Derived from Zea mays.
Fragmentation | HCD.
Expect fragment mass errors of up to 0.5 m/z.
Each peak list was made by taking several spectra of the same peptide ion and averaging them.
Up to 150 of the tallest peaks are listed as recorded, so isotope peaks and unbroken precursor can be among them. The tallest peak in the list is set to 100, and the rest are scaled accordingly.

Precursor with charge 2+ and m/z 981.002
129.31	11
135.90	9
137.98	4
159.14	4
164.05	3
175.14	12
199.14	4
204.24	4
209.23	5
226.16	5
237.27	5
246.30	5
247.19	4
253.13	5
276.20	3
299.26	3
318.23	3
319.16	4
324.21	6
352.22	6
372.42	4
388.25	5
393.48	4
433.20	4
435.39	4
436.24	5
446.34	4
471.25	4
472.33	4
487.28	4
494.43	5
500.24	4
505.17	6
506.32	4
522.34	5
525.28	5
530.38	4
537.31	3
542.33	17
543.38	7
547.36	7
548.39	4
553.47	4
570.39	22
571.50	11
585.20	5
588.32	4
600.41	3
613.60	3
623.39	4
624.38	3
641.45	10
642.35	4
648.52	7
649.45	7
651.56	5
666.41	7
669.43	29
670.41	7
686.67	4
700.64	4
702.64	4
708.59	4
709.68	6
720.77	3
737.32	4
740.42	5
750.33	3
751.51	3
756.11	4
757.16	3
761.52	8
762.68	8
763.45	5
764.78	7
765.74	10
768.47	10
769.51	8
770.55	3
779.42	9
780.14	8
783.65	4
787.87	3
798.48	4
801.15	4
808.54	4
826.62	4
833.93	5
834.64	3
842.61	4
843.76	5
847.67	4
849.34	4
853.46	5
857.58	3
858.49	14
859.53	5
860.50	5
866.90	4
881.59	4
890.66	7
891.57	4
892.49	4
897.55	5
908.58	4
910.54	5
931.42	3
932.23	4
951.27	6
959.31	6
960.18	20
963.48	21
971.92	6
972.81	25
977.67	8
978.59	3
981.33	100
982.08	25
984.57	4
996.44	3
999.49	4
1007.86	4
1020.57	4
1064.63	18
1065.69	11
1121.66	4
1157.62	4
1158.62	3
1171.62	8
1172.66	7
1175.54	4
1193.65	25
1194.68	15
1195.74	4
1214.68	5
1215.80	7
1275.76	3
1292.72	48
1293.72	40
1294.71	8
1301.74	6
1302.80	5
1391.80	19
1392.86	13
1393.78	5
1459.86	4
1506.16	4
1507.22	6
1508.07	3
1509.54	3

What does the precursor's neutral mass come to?
Take the m/z, subtract 1.00728, multiply what remains by 2, and you get 1959.989 Da.

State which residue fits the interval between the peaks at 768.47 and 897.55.
That is a gap of 129.08, so it matches glutamate (E) (residue mass 129.04).

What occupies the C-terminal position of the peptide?
Arginine, R.

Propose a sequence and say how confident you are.
VFADHVVESSEITTGITR
Confidence: 99%

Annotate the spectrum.
175.14 -> y1, 247.19 -> b2, 276.20 -> y2, 318.23 -> b3, 433.20 -> b4, 446.34 -> y4, 530.38 -> y5-NH3, 542.33 -> a5, 547.36 -> y5, 570.39 -> b5, 571.50 -> b5 isotope, 641.45 -> a6, 648.52 -> y6, 669.43 -> b6, 670.41 -> b6 isotope, 740.42 -> a7, 761.52 -> y7, 768.47 -> b7, 890.66 -> y8, 891.57 -> y8 isotope, 897.55 -> b8, 971.92 -> prec-H2O^2, 977.67 -> y9, 978.59 -> y9 isotope, 984.57 -> b9, 1064.63 -> y10, 1065.69 -> y10 isotope, 1193.65 -> y11, 1194.68 -> y11 isotope, 1275.76 -> y12-NH3, 1292.72 -> y12, 1293.72 -> y12 isotope, 1391.80 -> y13, 1392.86 -> y13 isotope

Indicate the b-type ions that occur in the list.
b2, b3, b4, b5, b6, b7, b8 and b9.